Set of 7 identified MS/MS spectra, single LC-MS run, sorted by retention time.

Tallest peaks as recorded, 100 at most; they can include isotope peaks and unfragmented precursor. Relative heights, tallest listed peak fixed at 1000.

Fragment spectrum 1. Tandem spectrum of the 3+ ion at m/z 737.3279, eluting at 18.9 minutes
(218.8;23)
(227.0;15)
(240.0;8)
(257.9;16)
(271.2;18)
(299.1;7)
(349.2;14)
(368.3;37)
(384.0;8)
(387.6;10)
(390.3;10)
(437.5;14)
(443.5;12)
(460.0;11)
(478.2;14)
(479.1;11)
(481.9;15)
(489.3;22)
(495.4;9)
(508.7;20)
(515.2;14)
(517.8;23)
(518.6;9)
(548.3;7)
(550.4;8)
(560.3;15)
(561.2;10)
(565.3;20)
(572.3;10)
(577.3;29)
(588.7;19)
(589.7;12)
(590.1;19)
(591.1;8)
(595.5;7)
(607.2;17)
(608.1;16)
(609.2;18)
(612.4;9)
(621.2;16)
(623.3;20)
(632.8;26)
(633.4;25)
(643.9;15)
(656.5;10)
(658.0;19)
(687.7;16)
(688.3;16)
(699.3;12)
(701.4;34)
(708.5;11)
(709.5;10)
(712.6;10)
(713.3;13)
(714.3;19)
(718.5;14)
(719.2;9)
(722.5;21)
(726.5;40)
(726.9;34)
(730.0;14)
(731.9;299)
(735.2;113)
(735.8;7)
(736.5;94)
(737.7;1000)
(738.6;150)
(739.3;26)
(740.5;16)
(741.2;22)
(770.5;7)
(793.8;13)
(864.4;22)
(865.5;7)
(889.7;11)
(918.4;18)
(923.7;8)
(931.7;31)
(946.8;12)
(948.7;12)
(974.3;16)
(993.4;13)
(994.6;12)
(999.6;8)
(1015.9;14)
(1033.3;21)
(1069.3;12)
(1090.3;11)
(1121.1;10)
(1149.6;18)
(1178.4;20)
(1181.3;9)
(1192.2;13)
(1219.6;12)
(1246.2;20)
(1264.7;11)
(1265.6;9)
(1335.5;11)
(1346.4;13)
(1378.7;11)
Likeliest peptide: DRYEGNPNSGQQEKEESSR 99%
PTMs: none; Calculated monoisotopic mass: 2208.9632 Da
Explained peaks: y3 +SSR = 349.2; y4 +E = 478.2; y5 +E = 607.2; y7 +EK = 864.4; y11 2+ = 632.8; b5 = 621.2; b9 = 1033.3; b10 +G = 1090.3; b12 +QQ = 1346.4; b16 2+ = 931.7; y6 or b6 = 735.2; y7 13C = 865.5

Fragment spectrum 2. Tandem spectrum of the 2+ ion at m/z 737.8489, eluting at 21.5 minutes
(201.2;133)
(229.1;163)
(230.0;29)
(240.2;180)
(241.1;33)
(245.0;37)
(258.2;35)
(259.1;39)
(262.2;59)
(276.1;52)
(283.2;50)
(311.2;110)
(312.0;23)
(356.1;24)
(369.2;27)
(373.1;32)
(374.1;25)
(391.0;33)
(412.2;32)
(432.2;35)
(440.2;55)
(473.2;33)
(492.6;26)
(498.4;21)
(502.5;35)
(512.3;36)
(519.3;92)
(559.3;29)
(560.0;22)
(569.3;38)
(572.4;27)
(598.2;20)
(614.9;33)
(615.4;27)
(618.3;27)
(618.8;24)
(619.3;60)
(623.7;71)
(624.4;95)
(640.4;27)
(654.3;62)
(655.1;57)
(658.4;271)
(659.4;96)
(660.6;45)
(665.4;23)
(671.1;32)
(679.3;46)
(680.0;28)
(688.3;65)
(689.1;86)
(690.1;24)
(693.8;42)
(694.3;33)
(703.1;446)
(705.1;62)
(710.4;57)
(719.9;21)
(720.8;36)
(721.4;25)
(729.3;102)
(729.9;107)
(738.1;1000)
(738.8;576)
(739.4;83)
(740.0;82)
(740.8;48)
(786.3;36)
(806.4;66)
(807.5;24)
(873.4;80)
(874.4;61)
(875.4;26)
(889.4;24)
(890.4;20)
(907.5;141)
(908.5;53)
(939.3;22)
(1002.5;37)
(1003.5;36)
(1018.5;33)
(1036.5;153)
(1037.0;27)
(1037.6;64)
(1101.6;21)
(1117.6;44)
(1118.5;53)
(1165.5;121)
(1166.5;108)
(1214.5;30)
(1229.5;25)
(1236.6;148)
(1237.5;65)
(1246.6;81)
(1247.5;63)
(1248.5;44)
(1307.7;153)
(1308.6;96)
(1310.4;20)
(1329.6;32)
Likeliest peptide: VEEDESKPEGVEK 99%
PTMs: none; Calculated monoisotopic mass: 1473.6835 Da
Explained peaks: y2 +EK = 276.1; y4 +GV = 432.2; y6 +PE = 658.4; y7 +K = 786.3; y8 +S = 873.4; y9 +E = 1002.5; y10 +D = 1117.6; y10 2+ = 559.3; y11 +E = 1246.6; y11 2+ = 623.7; y12 2+ +E = 688.3; b2 +VE = 229.1; b4 +ED = 473.2; b6 +ES = 689.1; y2-H2O = 258.2; y2-NH3 = 259.1; y6-H2O = 640.4; y11-NH3 = 1229.5; b6-H2O = 671.1; b12-H2O = 1310.4; a2 = 201.2; y6 13C = 659.4; b6 13C = 690.1; y11 13C = 1247.5

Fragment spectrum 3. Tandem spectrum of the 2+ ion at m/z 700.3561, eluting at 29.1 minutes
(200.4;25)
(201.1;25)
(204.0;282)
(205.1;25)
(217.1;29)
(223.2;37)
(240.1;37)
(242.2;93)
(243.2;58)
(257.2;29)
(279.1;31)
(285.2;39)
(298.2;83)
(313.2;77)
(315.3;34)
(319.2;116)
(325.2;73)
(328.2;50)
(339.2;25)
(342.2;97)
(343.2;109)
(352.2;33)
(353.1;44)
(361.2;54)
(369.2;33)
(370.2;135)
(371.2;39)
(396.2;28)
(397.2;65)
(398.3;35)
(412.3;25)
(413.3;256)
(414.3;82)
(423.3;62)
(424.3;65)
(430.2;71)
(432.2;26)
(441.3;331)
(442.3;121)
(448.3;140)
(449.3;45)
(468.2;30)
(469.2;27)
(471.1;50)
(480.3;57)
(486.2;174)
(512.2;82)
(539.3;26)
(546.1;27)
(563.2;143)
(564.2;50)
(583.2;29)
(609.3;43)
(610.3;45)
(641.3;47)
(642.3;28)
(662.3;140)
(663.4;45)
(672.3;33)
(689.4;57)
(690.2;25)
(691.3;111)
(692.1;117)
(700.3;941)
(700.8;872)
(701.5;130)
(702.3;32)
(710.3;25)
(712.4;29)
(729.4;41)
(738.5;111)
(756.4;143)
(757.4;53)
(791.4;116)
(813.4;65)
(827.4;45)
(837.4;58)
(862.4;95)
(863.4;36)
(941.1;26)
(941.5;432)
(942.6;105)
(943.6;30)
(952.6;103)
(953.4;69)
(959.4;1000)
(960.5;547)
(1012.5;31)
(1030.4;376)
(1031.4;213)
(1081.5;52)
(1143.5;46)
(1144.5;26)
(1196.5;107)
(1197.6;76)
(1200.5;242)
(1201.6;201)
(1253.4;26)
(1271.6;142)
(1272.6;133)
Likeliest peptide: KAGLAPAEVDEDGK 99%
PTMs: none; Calculated monoisotopic mass: 1398.6991 Da
Explained peaks: y2 +GK = 204.0; y3 +D = 319.2; y4 +E = 448.3; y5 +D = 563.2; y6 +V = 662.3; y7 +E = 791.4; y7 2+ = 396.2; y8 +A = 862.4; y9 +P = 959.4; y9 2+ = 480.3; y10 +A = 1030.4; y11 +L = 1143.5; y12 +G = 1200.5; y13 +A = 1271.6; b3 +KAG = 257.2; b4 +L = 370.2; b5 +A = 441.3; b7 +PA = 609.3; b8 +E = 738.5; b9 +V = 837.4; b10 +D = 952.6; b11 +E = 1081.5; b12 +D = 1196.5; y4-H2O = 430.2; y10-H2O = 1012.5; b3-NH3 = 240.1; b4-H2O = 352.2; b4-NH3 = 353.1; b5-H2O = 423.3; b5-NH3 = 424.3; a4 = 342.2; a5 = 413.3; parent-H2O 2+ = 691.3; b4 13C = 371.2; b5 13C = 442.3; y4 13C = 449.3; y5 13C = 564.2; y6 13C = 663.4; y8 13C = 863.4; b10 13C = 953.4; y9 13C = 960.5; y10 13C = 1031.4; y11 13C = 1144.5; b12 13C = 1197.6; y12 13C = 1201.6; y13 13C = 1272.6

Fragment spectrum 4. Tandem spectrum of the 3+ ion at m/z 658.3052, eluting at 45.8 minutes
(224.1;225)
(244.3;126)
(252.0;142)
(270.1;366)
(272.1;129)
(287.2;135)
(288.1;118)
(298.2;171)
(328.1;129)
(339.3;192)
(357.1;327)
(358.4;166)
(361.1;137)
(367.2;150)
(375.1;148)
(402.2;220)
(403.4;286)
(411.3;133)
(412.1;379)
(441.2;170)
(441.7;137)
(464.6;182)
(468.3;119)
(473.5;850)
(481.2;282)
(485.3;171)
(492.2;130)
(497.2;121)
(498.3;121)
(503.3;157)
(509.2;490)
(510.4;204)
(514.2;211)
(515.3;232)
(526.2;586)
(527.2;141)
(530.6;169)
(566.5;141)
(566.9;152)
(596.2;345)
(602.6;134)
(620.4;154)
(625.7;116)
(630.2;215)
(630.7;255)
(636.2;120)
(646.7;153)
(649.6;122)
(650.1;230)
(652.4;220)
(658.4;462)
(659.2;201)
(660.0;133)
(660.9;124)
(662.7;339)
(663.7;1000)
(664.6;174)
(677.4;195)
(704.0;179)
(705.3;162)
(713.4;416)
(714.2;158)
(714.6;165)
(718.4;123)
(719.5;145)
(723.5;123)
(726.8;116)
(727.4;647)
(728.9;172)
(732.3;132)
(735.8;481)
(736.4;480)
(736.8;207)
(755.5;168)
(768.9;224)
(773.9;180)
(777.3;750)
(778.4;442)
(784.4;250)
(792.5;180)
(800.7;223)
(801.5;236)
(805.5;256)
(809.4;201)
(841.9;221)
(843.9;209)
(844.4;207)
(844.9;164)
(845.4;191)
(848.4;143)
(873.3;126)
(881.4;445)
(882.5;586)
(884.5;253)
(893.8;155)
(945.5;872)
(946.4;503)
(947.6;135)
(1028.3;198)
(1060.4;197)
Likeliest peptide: ESASQPAENNPAM[Oxidation]DLINR 99%
PTMs: oxidation on M13; Calculated monoisotopic mass: 1971.8956 Da
Explained peaks: y3 +INR = 402.2; y4 +L = 515.3; y5 +D = 630.2; y6 +M[Oxidation] = 777.3; y7 +A = 848.4; y8 +P = 945.5; y8 2+ = 473.5; y9 2+ +N = 530.6; y13 2+ = 735.8; b4 = 375.1; b5 +Q = 503.3; b3-H2O = 270.1; b4-H2O = 357.1; y6 13C = 778.4; y8 13C = 946.4

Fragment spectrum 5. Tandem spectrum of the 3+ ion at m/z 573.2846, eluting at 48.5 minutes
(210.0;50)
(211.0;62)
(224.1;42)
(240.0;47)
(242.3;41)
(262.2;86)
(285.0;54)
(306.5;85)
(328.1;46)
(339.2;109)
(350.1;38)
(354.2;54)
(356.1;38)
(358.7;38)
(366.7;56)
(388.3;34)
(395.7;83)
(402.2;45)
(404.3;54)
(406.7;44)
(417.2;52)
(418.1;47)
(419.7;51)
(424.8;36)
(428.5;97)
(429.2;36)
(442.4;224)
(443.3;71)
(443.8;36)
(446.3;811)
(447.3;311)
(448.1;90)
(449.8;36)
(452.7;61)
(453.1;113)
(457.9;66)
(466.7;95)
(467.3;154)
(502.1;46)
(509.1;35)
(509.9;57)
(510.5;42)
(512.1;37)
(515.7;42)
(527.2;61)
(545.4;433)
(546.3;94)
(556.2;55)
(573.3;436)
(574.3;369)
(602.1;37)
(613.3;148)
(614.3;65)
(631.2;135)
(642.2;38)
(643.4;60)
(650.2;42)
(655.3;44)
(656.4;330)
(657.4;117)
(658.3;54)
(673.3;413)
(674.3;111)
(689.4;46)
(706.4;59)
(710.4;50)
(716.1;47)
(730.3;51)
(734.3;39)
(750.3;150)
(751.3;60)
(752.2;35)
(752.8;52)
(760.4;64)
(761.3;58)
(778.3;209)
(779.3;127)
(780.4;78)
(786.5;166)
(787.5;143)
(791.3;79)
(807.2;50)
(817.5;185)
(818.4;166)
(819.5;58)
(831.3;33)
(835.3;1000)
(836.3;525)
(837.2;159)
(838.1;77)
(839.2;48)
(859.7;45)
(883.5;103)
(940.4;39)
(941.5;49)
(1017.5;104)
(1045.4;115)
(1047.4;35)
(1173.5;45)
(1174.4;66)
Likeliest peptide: EERDTFGPIQVPSDK 99%
PTMs: none; Calculated monoisotopic mass: 1716.8319 Da
Explained peaks: y2 +DK = 262.2; y4 +PS = 446.3; y5 +V = 545.4; y6 +Q = 673.3; y8 +PI = 883.5; y8 2+ = 442.4; y9 +G = 940.4; y13 2+ = 730.3; b5 = 631.2; b6 +F = 778.3; b7 +G = 835.3; b8 2+ +P = 466.7; b9 +I = 1045.4; b10 +Q = 1173.5; y5-H2O = 527.2; b5-H2O = 613.3; a6 = 750.3; y7 or b14 2+ = 786.5; y4 13C = 447.3; y5 13C = 546.3; b5-H2O 13C = 614.3; y6 13C = 674.3; b6 13C = 779.3; b7 13C = 836.3

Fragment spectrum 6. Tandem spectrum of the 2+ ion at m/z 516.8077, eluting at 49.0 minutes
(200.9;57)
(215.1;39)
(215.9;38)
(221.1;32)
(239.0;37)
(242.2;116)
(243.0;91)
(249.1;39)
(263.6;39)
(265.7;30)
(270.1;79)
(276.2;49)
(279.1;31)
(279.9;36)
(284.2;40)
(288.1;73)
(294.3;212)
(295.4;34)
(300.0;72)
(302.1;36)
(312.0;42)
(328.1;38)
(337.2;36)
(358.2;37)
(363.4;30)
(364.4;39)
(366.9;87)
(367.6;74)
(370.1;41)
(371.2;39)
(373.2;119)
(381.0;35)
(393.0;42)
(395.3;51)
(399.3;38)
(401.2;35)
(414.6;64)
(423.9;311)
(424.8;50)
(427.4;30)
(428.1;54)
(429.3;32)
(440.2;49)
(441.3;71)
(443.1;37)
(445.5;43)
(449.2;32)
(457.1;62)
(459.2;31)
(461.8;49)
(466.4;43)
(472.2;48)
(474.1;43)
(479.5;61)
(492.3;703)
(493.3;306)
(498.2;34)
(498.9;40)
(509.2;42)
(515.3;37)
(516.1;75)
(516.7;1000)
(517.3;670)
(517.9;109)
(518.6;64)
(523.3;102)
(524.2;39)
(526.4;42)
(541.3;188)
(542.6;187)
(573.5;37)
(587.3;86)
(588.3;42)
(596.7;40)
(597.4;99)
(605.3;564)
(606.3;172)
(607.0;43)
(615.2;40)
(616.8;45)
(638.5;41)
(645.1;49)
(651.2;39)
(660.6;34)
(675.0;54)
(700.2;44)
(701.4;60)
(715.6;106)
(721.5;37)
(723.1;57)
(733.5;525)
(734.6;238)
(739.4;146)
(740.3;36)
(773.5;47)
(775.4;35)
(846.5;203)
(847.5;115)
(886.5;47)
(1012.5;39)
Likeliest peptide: GEIKLPTFK 99%
PTMs: none; Calculated monoisotopic mass: 1031.6015 Da; Species: Arabidopsis thaliana
Explained peaks: y3 +TFK = 395.3; y4 +P = 492.3; y5 +L = 605.3; y6 +K = 733.5; y7 +I = 846.5; y7 2+ = 423.9; b3 +GEI = 300.0; b5 +KL = 541.3; b6 +P = 638.5; b7 +T = 739.4; b8 +F = 886.5; y2-H2O = 276.2; b5-H2O = 523.3; b7-H2O = 721.5; y5-H2O 2+ or y2 = 294.3; y4 13C = 493.3; y5 13C = 606.3; y6 13C = 734.6; b7 13C = 740.3; y7 13C = 847.5

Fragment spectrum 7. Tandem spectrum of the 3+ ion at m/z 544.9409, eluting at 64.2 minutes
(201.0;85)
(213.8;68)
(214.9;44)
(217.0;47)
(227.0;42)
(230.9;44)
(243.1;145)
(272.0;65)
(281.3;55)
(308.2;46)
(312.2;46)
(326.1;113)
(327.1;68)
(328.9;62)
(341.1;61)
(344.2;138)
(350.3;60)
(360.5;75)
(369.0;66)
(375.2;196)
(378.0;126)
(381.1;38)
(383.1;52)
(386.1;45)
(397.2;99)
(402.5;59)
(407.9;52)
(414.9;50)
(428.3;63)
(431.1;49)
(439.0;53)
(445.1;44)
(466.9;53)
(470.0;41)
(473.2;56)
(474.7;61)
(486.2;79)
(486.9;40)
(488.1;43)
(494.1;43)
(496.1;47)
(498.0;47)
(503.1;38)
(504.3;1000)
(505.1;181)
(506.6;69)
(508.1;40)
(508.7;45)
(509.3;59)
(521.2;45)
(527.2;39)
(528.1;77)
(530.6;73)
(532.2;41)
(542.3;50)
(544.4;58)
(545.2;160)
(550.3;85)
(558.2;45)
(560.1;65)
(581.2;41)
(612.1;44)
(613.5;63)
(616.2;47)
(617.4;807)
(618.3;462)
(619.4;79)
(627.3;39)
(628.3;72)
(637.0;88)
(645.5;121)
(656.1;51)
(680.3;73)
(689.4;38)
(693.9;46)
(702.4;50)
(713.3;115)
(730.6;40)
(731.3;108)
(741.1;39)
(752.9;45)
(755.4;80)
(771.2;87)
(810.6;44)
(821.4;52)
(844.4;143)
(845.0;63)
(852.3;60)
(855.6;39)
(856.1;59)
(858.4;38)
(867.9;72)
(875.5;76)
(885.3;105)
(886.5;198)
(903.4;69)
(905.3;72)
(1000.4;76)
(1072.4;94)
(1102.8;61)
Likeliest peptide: ETIEGDGSNLLESLR 99%
PTMs: none; Calculated monoisotopic mass: 1631.8002 Da
Explained peaks: y3 +SLR = 375.2; y4 +E = 504.3; y5 +L = 617.4; y7 +NL = 844.4; y12 2+ = 645.5; b3 +ETI = 344.2; b4 +E = 473.2; b9 = 903.4; y6-NH3 = 713.3; b3-H2O = 326.1; b6-H2O = 627.3; b9-H2O = 885.3; y4 13C = 505.1

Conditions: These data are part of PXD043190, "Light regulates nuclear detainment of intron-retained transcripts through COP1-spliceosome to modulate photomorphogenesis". The biological material was derived from Arabidopsis thaliana. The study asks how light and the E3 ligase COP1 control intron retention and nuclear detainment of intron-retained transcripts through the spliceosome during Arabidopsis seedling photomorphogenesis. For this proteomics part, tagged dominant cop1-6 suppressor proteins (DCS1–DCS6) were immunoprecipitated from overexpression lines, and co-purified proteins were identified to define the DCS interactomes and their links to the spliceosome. The sample: genotype: DCS5 overexpression (YFP tag); treatment: immunoprecipitation bait DCS5 (YFP tag). Proteolysis was carried out with trypsin. The mass spectrometer used was Orbitrap Fusion, with HCD as the fragmentation method. Expect fragment mass errors of up to 0.5 m/z.